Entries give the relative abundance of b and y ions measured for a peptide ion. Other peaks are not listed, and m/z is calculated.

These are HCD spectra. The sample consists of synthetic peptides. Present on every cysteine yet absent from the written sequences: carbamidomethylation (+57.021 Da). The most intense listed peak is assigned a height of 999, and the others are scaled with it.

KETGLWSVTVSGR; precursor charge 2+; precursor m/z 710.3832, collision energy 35
m/z 891.47 (999) (y8)
m/z 705.39 (799) (y7)
m/z 1162.62 (719) (y11)
m/z 1061.57 (410) (y10)
m/z 1291.66 (330) (y12)
m/z 519.29 (300) (y5)
m/z 175.12 (250) (y1)
m/z 258.14 (220) (b2)
m/z 618.36 (210) (y6)
m/z 1004.55 (170) (y9)
m/z 319.17 (140) (y3)
m/z 529.30 (120) (b5)
m/z 359.19 (90) (b3)
m/z 418.24 (90) (y4)
m/z 715.38 (70) (b6)
m/z 416.21 (60) (b4)
m/z 232.14 (50) (y2)
m/z 802.41 (40) (b7)
m/z 901.48 (30) (b8)

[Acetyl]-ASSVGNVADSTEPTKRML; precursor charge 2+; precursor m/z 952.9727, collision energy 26
m/z 1248.63 (999) (y11)
m/z 657.32 (859) (b7)
m/z 745.44 (859) (y6)
m/z 1062.56 (809) (y9)
m/z 896.45 (589) (y17 2+)
m/z 387.19 (460) (b4)
m/z 1177.59 (430) (y10)
m/z 759.88 (410) (y14 2+)
m/z 1518.76 (410) (y14)
m/z 887.43 (320) (b17 2+)
m/z 288.12 (270) (b3)
m/z 852.93 (260) (y16 2+)
m/z 809.42 (250) (y15 2+)
m/z 419.24 (230) (y3)
m/z 444.21 (230) (b5)
m/z 821.91 (210) (b16 2+)
m/z 975.53 (200) (y8)
m/z 558.25 (190) (b6)
m/z 1347.69 (180) (y12)
m/z 874.48 (170) (y7)
m/z 728.36 (130) (b8)
m/z 731.37 (120) (y13 2+)
m/z 674.35 (110) (y12 2+)
m/z 624.82 (100) (y11 2+)
m/z 843.38 (80) (b9)
m/z 1461.74 (80) (y13)
m/z 531.78 (70) (y9 2+)
m/z 547.34 (60) (y4)
m/z 201.09 (50) (b2)
m/z 1617.83 (40) (y15)

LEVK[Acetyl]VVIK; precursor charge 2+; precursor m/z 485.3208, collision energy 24
m/z 727.51 (999) (y6)
m/z 243.13 (649) (b2)
m/z 856.55 (340) (y7)
m/z 628.44 (280) (y5)
m/z 147.11 (160) (y1)
m/z 364.26 (160) (y6 2+)
m/z 710.44 (150) (b6)
m/z 342.20 (80) (b3)
m/z 260.20 (50) (y2)
m/z 359.27 (50) (y3)
m/z 458.33 (50) (y4)
m/z 428.78 (40) (y7 2+)

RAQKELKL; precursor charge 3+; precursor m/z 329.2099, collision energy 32
m/z 228.15 (999) (b2)
m/z 356.20 (709) (b3)
m/z 260.20 (579) (y2)
m/z 613.34 (549) (b5)
m/z 484.30 (500) (b4)
m/z 132.10 (430) (y1)
m/z 307.17 (250) (b5 2+)
m/z 726.43 (140) (b6)
m/z 373.28 (100) (y3)
m/z 363.72 (90) (b6 2+)
m/z 427.76 (60) (b7 2+)
m/z 502.32 (60) (y4)
m/z 242.65 (30) (b4 2+)

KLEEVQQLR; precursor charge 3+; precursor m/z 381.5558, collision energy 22
m/z 416.26 (999) (y3)
m/z 500.27 (829) (b4)
m/z 544.32 (559) (y4)
m/z 599.34 (420) (b5)
m/z 288.20 (290) (y2)
m/z 175.12 (190) (y1)
m/z 371.23 (90) (b3)
m/z 272.66 (70) (y4 2+)
m/z 727.40 (60) (b6)
m/z 242.19 (40) (b2)
m/z 322.20 (30) (y5 2+)
m/z 364.20 (30) (b6 2+)
m/z 300.17 (20) (b5 2+)
m/z 643.39 (20) (y5)
m/z 208.63 (10) (y3 2+)
m/z 250.64 (10) (b4 2+)
m/z 428.23 (10) (b7 2+)

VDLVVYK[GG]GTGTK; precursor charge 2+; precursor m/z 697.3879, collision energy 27
m/z 967.52 (999) (y8)
m/z 328.19 (759) (b3)
m/z 868.45 (739) (y7)
m/z 427.26 (480) (b4)
m/z 1066.59 (290) (y9)
m/z 463.25 (270) (y5)
m/z 705.39 (230) (y6)
m/z 590.34 (220) (y10 2+)
m/z 215.10 (120) (b2)
m/z 526.32 (120) (b5)
m/z 533.80 (90) (y9 2+)
m/z 647.85 (90) (y11 2+)
m/z 484.26 (80) (y8 2+)
m/z 305.18 (70) (y3)
m/z 1179.67 (60) (y10)
m/z 931.52 (50) (b7)
m/z 406.23 (40) (y4)
m/z 147.11 (30) (y1)
m/z 689.39 (30) (b6)
m/z 1294.70 (30) (y11)
m/z 248.16 (20) (y2)
m/z 434.73 (20) (y7 2+)
m/z 1089.59 (10) (b9)

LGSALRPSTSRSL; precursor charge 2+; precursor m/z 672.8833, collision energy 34
m/z 616.34 (999) (y12 2+)
m/z 747.40 (320) (y7)
m/z 563.82 (140) (b11 2+)
m/z 598.37 (110) (b6)
m/z 607.34 (70) (b12 2+)
m/z 171.11 (50) (b2)
m/z 329.18 (50) (b4)
m/z 219.13 (40) (y2)
m/z 258.14 (40) (b3)
m/z 132.10 (20) (y1)
m/z 442.27 (20) (b5)
m/z 883.50 (20) (b9)
m/z 970.53 (20) (b10)
m/z 374.20 (10) (y7 2+)
m/z 544.31 (10) (y10 2+)
m/z 563.31 (10) (y5)
m/z 587.83 (10) (y11 2+)
m/z 650.35 (10) (y6)

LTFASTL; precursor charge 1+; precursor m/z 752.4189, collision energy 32
m/z 215.14 (999) (b2)
m/z 433.24 (583) (b4)
m/z 362.21 (527) (b3)
m/z 233.15 (444) (y2)
m/z 520.28 (278) (b5)
m/z 391.22 (111) (y4)
m/z 538.29 (111) (y5)
m/z 621.32 (83) (b6)
m/z 132.10 (55) (y1)

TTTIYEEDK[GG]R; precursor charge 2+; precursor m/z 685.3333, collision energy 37
m/z 953.43 (999) (y6)
m/z 417.26 (669) (y2)
m/z 790.37 (390) (y5)
m/z 1066.52 (240) (y7)
m/z 1167.56 (210) (y8)
m/z 661.33 (180) (y4)
m/z 203.10 (110) (b2)
m/z 532.28 (110) (y3)
m/z 175.12 (80) (y1)
m/z 304.15 (60) (b3)

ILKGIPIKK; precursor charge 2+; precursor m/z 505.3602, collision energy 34
m/z 783.55 (999) (y7)
m/z 485.34 (929) (y4)
m/z 655.45 (909) (y6)
m/z 392.28 (549) (y7 2+)
m/z 147.11 (460) (y1)
m/z 275.21 (400) (y2)
m/z 448.82 (370) (y8 2+)
m/z 227.18 (210) (b2)
m/z 412.29 (190) (b4)
m/z 896.63 (190) (y8)
m/z 525.38 (140) (b5)
m/z 598.43 (80) (y5)
m/z 622.43 (80) (b6)
m/z 735.51 (70) (b7)
m/z 355.27 (40) (b3)
m/z 311.72 (30) (b6 2+)
m/z 388.29 (30) (y3)
m/z 863.61 (20) (b8)

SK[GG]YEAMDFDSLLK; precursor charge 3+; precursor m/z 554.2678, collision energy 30
m/z 837.44 (999) (y7)
m/z 693.32 (699) (b5)
m/z 722.41 (470) (y6)
m/z 575.34 (440) (y5)
m/z 460.31 (220) (y4)
m/z 622.28 (160) (b4)
m/z 968.48 (160) (y8)
m/z 147.11 (130) (y1)
m/z 260.20 (120) (y2)
m/z 493.24 (110) (b3)
m/z 330.18 (100) (b2)
m/z 939.39 (100) (b7)
m/z 824.36 (80) (b6)
m/z 1039.51 (60) (y9)
m/z 361.71 (40) (y6 2+)
m/z 373.28 (40) (y3)
m/z 484.74 (40) (y8 2+)